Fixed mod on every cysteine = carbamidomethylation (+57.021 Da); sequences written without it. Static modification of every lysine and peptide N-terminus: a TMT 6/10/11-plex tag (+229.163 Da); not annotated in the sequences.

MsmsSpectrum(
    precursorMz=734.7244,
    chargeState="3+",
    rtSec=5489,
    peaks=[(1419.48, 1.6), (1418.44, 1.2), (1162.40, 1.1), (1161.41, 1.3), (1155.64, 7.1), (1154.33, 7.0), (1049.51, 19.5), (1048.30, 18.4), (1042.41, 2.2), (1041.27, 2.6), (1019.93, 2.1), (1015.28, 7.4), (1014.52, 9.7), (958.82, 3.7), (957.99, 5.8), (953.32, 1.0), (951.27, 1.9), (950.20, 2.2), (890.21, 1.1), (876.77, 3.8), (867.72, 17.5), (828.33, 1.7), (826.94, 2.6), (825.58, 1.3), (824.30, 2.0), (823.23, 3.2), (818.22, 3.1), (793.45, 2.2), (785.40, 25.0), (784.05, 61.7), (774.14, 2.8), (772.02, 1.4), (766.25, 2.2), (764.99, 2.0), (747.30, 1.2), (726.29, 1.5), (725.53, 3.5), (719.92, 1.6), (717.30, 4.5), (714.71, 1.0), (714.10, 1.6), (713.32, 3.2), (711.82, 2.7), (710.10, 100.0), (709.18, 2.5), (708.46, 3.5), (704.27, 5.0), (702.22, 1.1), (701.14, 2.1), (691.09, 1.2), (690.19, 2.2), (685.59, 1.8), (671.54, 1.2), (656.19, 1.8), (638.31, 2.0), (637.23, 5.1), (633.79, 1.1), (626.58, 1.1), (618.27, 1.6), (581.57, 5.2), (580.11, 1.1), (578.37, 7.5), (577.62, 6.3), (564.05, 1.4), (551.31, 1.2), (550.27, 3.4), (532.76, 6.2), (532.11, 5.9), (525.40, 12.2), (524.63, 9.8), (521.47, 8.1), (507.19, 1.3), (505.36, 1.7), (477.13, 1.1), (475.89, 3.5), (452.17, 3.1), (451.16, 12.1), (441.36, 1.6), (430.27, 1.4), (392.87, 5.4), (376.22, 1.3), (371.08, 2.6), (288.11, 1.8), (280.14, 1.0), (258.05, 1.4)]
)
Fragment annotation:
mz,ion
710.10,y11^2
784.05,b6
1048.30,y8
867.72,b14-H2O^2 or b14-NH3^2
451.16,y3
524.63,y8^2
1014.52,b16^2
521.47,b8^2
1154.33,b9
577.62,b9^2
532.11,y4-H2O
957.99,b15^2
637.23,y5
550.27,y4
713.32,b5
823.23,y6
452.17,y3 M+1
1041.27,b8
826.94,b13^2
1042.41,b8 M+1
690.19,b11^2
766.25,b6-H2O
638.31,y5 M+1
824.30,y6 M+1
551.31,y4 M+1
Plausible peptides: {"SLPEGAPCLPQWSVYIR": "99%"}
Modifications: only the fixed ones
Mass error: +0.3 ppm
Intensity explained: 61%
Backbone bonds with an ion: 10 of 16
Taxon: Mus musculus
Residues whose order the peaks leave open: S1-G5, P7-C8, P10-Q11

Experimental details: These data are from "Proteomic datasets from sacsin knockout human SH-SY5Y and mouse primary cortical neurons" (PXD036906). Species: Mus musculus. Digestion of the proteins employed trypsin. The technique used to fragment the peptides was CID. MS2 resolution: low (0.5 m/z tolerance).